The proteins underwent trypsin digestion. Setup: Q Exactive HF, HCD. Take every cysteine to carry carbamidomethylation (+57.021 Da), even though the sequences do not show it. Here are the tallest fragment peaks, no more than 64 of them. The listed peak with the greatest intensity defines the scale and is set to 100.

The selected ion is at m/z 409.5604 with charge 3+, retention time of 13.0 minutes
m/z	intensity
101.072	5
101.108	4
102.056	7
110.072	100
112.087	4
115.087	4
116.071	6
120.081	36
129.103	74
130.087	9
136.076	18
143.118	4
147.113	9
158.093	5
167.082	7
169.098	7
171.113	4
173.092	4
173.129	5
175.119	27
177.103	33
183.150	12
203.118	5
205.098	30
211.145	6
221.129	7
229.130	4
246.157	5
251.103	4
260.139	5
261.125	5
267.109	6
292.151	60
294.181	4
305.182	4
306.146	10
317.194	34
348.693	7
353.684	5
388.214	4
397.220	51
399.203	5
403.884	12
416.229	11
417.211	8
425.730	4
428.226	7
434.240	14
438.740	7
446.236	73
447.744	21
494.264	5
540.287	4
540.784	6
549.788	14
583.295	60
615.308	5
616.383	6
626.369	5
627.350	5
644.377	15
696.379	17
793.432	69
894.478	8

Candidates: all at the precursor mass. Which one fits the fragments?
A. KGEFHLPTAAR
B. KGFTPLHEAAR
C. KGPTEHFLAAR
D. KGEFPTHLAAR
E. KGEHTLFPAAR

B: KGFTPLHEAAR.

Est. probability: 0.99
Interpreted peaks:
- a1, 101.108
- Imm-E, 102.056
- Imm-H, 110.072
- Imm-R-NH3, 112.087
- Imm-F, 120.081
- y1-NH3, 158.093
- b2-NH3, 169.098
- y1, 175.119
- internal GF-CO, 177.103
- internal PL-CO, 183.150
- internal GF, 205.098
- internal PL, 211.145
- y2-NH3, 229.130
- y2, 246.157
- internal HE, 267.109
- y5^2, 292.151
- internal GFT, 306.146
- y3, 317.194
- y6^2, 348.693
- y7-H2O^2, 388.214
- y7^2, 397.220
- p-NH3^3, 403.884
- b4-H2O, 416.229
- b4-NH3, 417.211
- y4-H2O, 428.226
- b4, 434.240
- y8-H2O^2, 438.740
- y4, 446.236
- y8^2, 447.744
- y10-H2O^2, 540.784
- y10^2, 549.788
- y5, 583.295
- a6, 616.383
- b6-H2O, 626.369
- b6-NH3, 627.350
- b6, 644.377
- y6, 696.379
- y7, 793.432
- y8, 894.478